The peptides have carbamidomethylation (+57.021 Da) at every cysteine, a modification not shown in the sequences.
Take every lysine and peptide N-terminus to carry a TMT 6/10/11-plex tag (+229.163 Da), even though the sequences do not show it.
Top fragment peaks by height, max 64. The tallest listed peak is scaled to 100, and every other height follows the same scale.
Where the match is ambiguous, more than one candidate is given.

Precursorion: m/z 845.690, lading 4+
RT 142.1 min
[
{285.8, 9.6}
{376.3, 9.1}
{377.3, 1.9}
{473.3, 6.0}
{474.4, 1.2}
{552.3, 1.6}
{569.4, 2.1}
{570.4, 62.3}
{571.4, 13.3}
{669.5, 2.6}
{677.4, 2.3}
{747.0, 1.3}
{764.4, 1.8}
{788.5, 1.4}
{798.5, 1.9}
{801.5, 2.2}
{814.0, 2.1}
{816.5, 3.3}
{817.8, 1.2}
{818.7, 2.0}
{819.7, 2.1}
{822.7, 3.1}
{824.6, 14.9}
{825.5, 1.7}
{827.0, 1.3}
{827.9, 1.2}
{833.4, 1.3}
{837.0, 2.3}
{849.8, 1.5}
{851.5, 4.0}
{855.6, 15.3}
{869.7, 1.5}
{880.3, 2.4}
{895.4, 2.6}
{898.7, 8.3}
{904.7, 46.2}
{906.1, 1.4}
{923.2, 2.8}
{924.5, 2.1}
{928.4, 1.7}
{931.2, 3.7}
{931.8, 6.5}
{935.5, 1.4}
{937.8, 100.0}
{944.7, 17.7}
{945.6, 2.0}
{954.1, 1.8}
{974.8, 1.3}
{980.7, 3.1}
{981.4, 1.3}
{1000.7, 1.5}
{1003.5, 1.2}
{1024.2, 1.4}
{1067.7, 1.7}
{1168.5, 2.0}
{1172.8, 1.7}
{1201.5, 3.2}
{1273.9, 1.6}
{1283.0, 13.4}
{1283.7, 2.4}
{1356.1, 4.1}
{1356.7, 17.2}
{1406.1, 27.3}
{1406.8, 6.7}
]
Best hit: ENGFSSPPQIKDEPEDDGYFVPPK
Certainty: firm
Other possibilities: none found
PTMs: only the fixed ones | Molecular formula: C145[13C]12H234N31[15N]3O48 | Bonds covered: 9 of 23 | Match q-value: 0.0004 | Protein: DNA topoisomerase 1 (TOP1, P11387) | Location: 107-130 | Taxon: Homo sapiens | Order taken from the database: E1-F4, P7-K11, P14-Y19
Peak annotations: 376.3 is y(1); 570.4 is y(3); 285.8 is y(3)(2+); 669.5 is y(4); 816.5 is y(5); 677.4 is b(4); 851.5 is b(6); 822.7 is b(11)(2+); 880.3 is b(12)(2+); 944.7 is b(13)(2+); 1283.0 is b(19)(2+); 1356.1 is b(20)(2+); 1406.1 is b(21)(2+); 377.3 is y(1) M+1; 571.4 is y(3) M+1

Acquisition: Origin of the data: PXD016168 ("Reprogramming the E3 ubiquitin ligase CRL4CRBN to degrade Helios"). The sample comes from Homo sapiens. Recorded for this sample: run type: fraction series; strain: Jurkat; material: cells; health: T-cell acute lymphoblastic leukemia cell line; time: 4 hours; tmt channels: vehicle (DMSO) x3, ALV1 1 µM, ALV2 1 µM; fraction: 7. The digestion used trypsin. The peptide ions were fragmented by CID; the mass spectrometer was Orbitrap Fusion Lumos. Fragment tolerance: 0.5 m/z.